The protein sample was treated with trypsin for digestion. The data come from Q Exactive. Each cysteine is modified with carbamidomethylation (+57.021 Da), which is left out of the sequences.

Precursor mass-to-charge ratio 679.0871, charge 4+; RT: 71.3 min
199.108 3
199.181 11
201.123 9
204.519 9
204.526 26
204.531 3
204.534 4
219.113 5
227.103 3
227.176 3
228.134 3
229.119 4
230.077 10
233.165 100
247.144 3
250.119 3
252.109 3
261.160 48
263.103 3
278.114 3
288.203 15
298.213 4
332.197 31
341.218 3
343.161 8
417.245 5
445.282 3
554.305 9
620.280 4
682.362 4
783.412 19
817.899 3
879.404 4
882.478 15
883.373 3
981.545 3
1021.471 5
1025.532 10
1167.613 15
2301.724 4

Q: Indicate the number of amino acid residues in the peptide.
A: Length: 24 residues.

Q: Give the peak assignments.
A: 288.203 is y2, 417.245 is y3, 554.305 is y4, 682.362 is y5, 783.412 is y6, 882.478 is y7, 981.545 is y8, 1167.613 is y10, 817.899 is y15 2+, 261.160 is b2, 332.197 is b3, 445.282 is b4, 233.165 is a2, 199.181 is LL-CO internal, 201.123 is VT internal, 227.176 is LL internal, 229.119 is LD internal, 230.077 is DN internal, 250.119 is NY-CO internal, 252.109 is GGH internal, 278.114 is NY internal, 298.213 is IAL internal, 343.161 is LDN internal

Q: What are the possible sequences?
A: FIALLDNYESEGGHGEVVTQHEIR
Reliability: confident

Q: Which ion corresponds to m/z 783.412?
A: The ion y6 accounts for m/z 783.412: the last 6 residues (TQHEIR), charge 1+.

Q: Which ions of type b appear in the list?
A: b2, b3 and b4.

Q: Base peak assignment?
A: The signal at m/z 233.165 corresponds to a2, namely the first 2 residues (FI), charge 1+, minus CO.